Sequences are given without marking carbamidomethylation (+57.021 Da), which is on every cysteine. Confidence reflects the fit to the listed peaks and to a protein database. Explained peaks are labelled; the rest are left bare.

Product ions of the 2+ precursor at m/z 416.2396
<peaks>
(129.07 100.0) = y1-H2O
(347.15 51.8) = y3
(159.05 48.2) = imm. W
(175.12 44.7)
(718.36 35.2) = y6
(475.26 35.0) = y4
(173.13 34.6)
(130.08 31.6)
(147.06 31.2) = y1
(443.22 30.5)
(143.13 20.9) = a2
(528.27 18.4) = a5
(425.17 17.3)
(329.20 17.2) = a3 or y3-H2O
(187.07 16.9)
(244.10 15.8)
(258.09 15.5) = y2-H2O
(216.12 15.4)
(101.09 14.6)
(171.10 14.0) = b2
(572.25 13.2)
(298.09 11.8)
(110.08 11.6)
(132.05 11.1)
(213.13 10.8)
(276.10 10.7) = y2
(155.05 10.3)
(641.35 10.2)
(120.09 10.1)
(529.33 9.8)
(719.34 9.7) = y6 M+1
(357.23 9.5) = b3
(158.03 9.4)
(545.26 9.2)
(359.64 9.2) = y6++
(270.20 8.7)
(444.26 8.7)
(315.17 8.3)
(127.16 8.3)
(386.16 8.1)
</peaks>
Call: LGWKAEK
Estimated confidence: 0.99
Elemental formula: C39H62N10O10 | Monoisotopic mass: 830.4650 Da | Explained intensity: 53% | Cleavages seen: 6 of 6 | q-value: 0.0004 | From protein: NADP-specific glutamate dehydrogenase (gdhA, P00370) | Residues: 391-397 | Precursor neutral mass: 830.465 Da | Residues whose order the peaks leave open: none

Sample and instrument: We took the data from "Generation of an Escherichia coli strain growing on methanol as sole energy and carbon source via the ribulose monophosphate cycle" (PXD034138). The sample analysed here came from Escherichia coli. Digestion of the proteins employed trypsin. The instrument was Orbitrap Fusion Lumos. Fragment masses are of low resolution, good to about 0.5 m/z.